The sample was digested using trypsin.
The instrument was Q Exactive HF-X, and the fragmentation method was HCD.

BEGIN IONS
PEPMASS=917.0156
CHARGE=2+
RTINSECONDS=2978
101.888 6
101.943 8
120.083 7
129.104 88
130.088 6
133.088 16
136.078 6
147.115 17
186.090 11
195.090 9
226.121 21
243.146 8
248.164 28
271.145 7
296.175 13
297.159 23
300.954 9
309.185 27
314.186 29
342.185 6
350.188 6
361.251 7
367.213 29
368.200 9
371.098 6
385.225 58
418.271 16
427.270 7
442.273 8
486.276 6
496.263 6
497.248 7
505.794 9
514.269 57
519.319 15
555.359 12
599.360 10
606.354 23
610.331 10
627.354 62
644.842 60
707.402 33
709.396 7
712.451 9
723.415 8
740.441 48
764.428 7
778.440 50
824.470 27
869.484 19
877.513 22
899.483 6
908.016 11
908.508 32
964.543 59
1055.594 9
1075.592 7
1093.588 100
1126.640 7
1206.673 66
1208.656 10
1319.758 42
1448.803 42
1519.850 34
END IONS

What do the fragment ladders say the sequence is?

The neutral mass calculated from the precursor m/z 917.0156 and charge 2+ is 1832.017 Da.

y series, read from the C-terminus, starting from water plus a proton (19.018):
y1 147.115: +128.097 = K
y2 248.164: +101.049 = T
y3 361.251: +113.087 = L/I
y4 418.271: +57.020 = G
y5 519.319: +101.048 = T
y6 606.354: +87.035 = S
y7 707.402: +101.048 = T
y8 778.440: +71.038 = A
y9 877.513: +99.073 = V
y10 964.543: +87.030 = S
y11 1093.588: +129.045 = E
y12 1206.673: +113.085 = L/I
y13 1319.758: +113.085 = L/I
y14 1448.803: +129.045 = E
y15 1519.850: +71.047 = A
Remainder from the last y ion to MH+: 313.17 = a stretch that the mass alone does not identify

b ladder, starting at 1.007 for a proton, read from the N-terminus:
b2 186.090: +185.083 = maybe A + N, or G + Q; order not shown
b3 314.186: +128.096 = K
b4 385.225: +71.039 = A
b5 514.269: +129.044 = E
b6 627.354: +113.085 = L/I
b7 740.441: +113.087 = L/I
b8 869.484: +129.043 = E
b10 1055.594: +186.110 = maybe S + V; order not shown

Putting the steps together: [gap 185.083]KAELLESVATSTGLTK. This is not a full sequence. L stands for leucine or isoleucine, which have the same mass.

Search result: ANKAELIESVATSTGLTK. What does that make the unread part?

185.083 Da is AN, whose residues add up to 185.080.
Calculated mass 1831.989 Da; observed 1832.017 Da.

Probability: 0.99
Peak assignments:
  1093.588 y11
  129.104 y1-H2O
  1206.673 y12
  627.354 b6
  964.543 y10
  385.225 b4
  514.269 b5
  778.440 y8
  740.441 b7
  1319.758 y13
  1448.803 y14
  1519.850 y15
  707.402 y7
  908.508 p-NH3(2+)
  314.186 b3
  367.213 b4-H2O
  248.164 y2
  824.470 y16(2+)
  606.354 y6
  297.159 b3-NH3
  877.513 y9
  869.484 b8
  147.115 y1
  418.271 y4
  519.319 y5
  296.175 b3-H2O
  186.090 b2
  908.016 p-H2O(2+)
  610.331 b6-NH3
  599.360 a6
  1055.594 b10
  368.200 b4-NH3
  723.415 b7-NH3
  442.273 int. KAEL
  243.146 int. NK
  361.251 y3
  130.088 y1-NH3
  496.263 b5-H2O
  486.276 a5